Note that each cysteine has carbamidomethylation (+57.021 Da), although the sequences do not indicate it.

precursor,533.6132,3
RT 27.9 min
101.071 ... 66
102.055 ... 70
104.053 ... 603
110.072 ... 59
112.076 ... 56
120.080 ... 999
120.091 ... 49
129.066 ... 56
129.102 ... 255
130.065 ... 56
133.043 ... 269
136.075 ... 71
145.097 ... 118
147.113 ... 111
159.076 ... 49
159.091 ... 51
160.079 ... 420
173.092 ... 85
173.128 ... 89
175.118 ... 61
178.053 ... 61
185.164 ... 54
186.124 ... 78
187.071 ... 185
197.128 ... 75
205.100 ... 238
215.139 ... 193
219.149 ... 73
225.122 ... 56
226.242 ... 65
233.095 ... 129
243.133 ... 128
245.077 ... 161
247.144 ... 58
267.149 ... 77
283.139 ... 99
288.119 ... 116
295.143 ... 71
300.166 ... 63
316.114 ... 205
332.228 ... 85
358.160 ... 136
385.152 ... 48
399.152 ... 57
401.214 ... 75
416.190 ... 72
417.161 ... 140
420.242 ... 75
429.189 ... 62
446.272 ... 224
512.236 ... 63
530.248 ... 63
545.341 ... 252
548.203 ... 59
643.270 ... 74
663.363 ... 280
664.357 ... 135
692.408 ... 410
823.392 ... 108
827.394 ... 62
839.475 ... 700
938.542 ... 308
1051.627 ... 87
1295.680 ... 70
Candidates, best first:
- MTADELVFFVNGKK	0.99
Intensity explained: 71%
Bonds covered: 9 of 13
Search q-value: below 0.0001
Measured neutral mass: 1597.818 Da
Stretches of unproven order: M1-T2, A3-E5, G12-K13
Matched peaks:
102.055,immonium E
104.053,immonium M
120.080,immonium F
129.102,y1-H2O
145.097,int. TA-CO
147.113,y1
159.076,int. AD-CO
173.092,int. TA
186.124,int. GK
187.071,int. AD
205.100,a2
215.139,int. EL-CO
219.149,int. VF-CO
225.122,int. EL-H2O
233.095,b2
243.133,int. EL
245.077,int. DE
247.144,int. VF
267.149,int. FF-CO
288.119,int. TAD
295.143,int. FF
300.166,int. NGK
316.114,int. ADE
332.228,y3
358.160,int. DEL
417.161,int. TADE
420.242,y7^2+
446.272,y4
545.341,y5
548.203,b5
643.270,b6-H2O
692.408,y6
839.475,y7
938.542,y8
1051.627,y9

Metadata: Cleavage enzyme: trypsin. Run on Orbitrap Exploris 480.